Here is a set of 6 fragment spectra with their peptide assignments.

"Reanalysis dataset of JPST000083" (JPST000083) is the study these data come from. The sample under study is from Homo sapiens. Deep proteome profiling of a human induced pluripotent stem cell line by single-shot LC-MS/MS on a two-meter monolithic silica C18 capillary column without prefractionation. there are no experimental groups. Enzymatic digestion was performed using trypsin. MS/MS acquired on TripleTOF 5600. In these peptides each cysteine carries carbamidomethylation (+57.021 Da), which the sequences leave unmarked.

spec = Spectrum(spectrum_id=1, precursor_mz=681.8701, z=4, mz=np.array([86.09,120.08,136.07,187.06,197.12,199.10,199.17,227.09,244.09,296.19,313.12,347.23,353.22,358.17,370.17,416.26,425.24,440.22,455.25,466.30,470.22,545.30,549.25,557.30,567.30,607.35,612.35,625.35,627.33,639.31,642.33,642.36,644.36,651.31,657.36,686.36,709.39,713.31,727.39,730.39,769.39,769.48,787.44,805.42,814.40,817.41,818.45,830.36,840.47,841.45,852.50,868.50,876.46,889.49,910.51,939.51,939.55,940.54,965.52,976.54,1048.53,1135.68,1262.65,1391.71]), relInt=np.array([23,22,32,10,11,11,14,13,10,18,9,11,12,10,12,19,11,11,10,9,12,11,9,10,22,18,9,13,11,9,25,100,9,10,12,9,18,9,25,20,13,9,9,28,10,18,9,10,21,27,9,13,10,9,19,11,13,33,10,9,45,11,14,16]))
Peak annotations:
416.26: y3+
545.30: y4+
642.36: y5+
805.42: y6+
876.46: y7+
1262.65: y11+
1391.71: y12+
727.39: b8+
840.47: b9+
939.51: b10+
Sequence: APPGFLGSLVPVVVETLGDAYPELQR
Probability: 90%
Next best: none
Elemental formula: C126H198N30O37
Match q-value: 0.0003
Taxon: Homo sapiens

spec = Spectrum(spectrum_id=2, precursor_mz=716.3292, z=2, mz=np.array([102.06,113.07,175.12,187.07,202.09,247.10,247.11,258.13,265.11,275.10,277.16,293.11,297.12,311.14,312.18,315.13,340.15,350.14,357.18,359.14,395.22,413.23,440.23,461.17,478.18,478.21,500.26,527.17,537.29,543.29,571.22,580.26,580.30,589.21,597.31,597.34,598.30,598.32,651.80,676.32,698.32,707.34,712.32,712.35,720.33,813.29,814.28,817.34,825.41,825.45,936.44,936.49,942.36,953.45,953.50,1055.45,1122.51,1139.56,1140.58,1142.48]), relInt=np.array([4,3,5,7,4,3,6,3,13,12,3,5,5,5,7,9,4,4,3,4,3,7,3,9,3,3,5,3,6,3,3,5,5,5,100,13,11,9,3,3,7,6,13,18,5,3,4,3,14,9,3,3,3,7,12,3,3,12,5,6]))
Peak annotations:
175.12: y1+
312.18: y2+
413.23: y3+
500.26: y4+
597.31: y5+
712.32: y6+
825.41: y7+
1139.56: y10+
651.80: y11++
293.11: b2+
720.33: b6+
936.44: y8-NH3+
1122.51: y10-NH3+
275.10: b2-H2O+
461.17: b4-H2O+
589.21: b5-H2O+
817.34: b7-H2O+
102.06: a1+
265.11: a2+
707.34: p-H2O++
187.07: internal-GE
297.12: internal-GEQ-H2O
315.13: internal-GEQ
357.18: internal-QID
Sequence: EYGEQIDPSTHR
Probability: 99%
Next best: none
Elemental formula: C60H90N18O23
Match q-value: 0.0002
Taxon: Homo sapiens

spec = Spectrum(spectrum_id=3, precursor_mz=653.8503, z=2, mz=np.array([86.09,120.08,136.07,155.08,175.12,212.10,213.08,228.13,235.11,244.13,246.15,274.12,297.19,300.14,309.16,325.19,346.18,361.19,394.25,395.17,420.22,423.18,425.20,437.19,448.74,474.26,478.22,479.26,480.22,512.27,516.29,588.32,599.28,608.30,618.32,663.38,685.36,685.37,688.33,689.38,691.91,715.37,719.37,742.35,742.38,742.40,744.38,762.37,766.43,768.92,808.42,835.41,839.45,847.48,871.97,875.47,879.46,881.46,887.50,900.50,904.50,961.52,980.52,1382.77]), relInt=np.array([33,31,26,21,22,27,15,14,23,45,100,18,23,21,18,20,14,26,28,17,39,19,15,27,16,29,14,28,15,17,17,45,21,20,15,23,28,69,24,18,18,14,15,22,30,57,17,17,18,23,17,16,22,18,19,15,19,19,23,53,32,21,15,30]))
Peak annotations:
175.12: y1+
246.15: y2+
588.32: y6+
618.32: b5+
719.37: b6+
875.47: b8+
Sequence: IFNDKTVGGEAR
Probability: 90%
Next best: none
Elemental formula: C56H91N17O19
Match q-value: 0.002
Taxon: Homo sapiens

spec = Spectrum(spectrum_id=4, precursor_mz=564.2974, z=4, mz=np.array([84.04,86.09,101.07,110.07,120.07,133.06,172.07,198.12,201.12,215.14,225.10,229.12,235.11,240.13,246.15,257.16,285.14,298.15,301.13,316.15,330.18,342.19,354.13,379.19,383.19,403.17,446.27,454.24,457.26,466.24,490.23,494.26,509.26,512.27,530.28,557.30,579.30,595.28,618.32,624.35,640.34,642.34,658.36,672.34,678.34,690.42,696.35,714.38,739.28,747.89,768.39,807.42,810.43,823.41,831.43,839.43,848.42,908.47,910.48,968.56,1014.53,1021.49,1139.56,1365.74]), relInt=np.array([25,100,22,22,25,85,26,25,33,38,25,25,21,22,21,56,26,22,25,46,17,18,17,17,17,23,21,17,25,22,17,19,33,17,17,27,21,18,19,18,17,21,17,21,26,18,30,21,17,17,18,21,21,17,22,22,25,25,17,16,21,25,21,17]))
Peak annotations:
246.15: y2+
678.34: y12++
201.12: b2+
316.15: b3+
557.30: b5+
658.36: b6+
848.42: b15++
229.12: y2-NH3+
640.34: b6-H2O+
768.39: b7-H2O+
839.43: b15-H2O++
Sequence: LSDLQTQLSHEIQSDVLTIN
Probability: 90%
Next best: none
Elemental formula: C96H160N26O36
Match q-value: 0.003
Taxon: Homo sapiens

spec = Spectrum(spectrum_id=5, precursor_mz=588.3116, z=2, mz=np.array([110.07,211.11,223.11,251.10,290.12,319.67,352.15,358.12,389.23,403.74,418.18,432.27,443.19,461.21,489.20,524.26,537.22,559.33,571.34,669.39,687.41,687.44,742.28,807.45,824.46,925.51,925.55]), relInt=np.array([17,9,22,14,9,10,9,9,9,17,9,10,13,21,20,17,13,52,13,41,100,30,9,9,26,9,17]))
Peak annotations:
687.41: y6+
824.46: y7+
925.51: y8+
251.10: b2+
352.15: b3+
489.20: b4+
807.45: y7-NH3+
403.74: y7-H2O++
461.21: a4+
110.07: immonium H
Sequence: SYTHPSSLRK
Probability: 90%
Next best: none
Elemental formula: C51H82N16O16
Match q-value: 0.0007

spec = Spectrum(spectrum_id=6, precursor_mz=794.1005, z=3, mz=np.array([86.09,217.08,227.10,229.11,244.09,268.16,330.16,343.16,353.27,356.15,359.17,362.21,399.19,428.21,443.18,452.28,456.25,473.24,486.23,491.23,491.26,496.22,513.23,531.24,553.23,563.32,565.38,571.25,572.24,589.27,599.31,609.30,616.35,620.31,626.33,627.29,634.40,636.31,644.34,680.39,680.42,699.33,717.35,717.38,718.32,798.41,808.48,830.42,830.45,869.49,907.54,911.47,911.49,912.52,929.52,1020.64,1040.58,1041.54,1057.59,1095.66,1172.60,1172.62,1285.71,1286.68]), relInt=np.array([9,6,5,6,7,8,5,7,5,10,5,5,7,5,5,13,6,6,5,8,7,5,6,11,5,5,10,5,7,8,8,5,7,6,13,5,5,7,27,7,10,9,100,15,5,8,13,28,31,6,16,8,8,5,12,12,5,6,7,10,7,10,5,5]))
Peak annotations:
362.21: y3+
717.35: y6+
359.17: y6++
830.42: y7+
1172.60: y10+
217.08: b2+
330.16: b3+
531.24: b5+
798.41: b8+
911.49: b9+
473.24: y4-H2O+
699.33: y6-H2O+
456.25: y8-H2O++
399.19: b4-H2O+
513.23: b5-H2O+
627.29: b6-NH3+
268.16: internal-IPG
356.15: internal-PEE
443.18: internal-PEES
86.09: immonium L/I
Sequence: TDLSNIPGLLAIDQVLPEESQK
Probability: 90%
Next best: none
Elemental formula: C104H174N26O37
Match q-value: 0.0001
Taxon: Homo sapiens